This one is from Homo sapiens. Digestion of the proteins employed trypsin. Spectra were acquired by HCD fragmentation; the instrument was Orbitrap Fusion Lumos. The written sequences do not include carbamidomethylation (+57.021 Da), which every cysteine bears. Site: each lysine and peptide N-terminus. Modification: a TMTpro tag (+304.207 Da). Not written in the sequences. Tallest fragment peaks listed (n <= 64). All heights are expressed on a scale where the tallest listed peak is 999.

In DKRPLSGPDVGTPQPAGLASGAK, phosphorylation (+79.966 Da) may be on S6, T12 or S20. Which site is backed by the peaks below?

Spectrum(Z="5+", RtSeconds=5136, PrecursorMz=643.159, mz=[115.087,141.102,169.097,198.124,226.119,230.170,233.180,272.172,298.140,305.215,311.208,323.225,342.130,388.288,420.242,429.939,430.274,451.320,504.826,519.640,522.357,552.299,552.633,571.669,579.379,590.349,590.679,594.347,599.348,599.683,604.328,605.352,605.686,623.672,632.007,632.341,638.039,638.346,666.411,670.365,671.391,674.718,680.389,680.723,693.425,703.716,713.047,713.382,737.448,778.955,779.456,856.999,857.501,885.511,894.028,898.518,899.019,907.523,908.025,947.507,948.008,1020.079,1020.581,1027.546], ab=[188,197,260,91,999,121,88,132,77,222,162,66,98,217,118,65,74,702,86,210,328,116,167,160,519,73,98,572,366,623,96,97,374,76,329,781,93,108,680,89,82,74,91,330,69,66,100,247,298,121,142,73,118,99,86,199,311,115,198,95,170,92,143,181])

Checked against b9^3 at 552.299 and b11^3 at 604.328: S6 fits, no fit for T12. Evidence: b9^3 at 552.299, y4 at 666.411 and y5 at 737.448. Fits S6. Does not fit S20. Modification site S6, peptide DKRPLS[Phospho]GPDVGTPQPAGLASGAK.

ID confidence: firm
Annotation: 451.320 = y1 +K, 522.357 = y2 +A, 579.379 = y3 +G, 666.411 = y4 +S, 737.448 = y5 +A, 779.456 = y14^2, 420.242 = b1 +D, 504.826 = b3^2 +KR, 552.299 = b9^3, 604.328 = b11^3 +VG, 670.365 = b13^3 +TP, 713.047 = b14^3 +Q, 778.955 = b9-H3PO4^2, 856.999 = b11-H3PO4^2, 907.523 = b12-H3PO4^2, 947.507 = b12-H2O^2, 948.008 = b12-NH3^2, 1020.079 = b14-H3PO4^2, 226.119 = internal-PAG, 305.215 = intact tag, 552.633 = b9^3 isotope, 713.382 = b14^3 isotope, 857.501 = b11-H3PO4^2 isotope, 908.025 = b12-H3PO4^2 isotope, 1020.581 = b14-H3PO4^2 isotope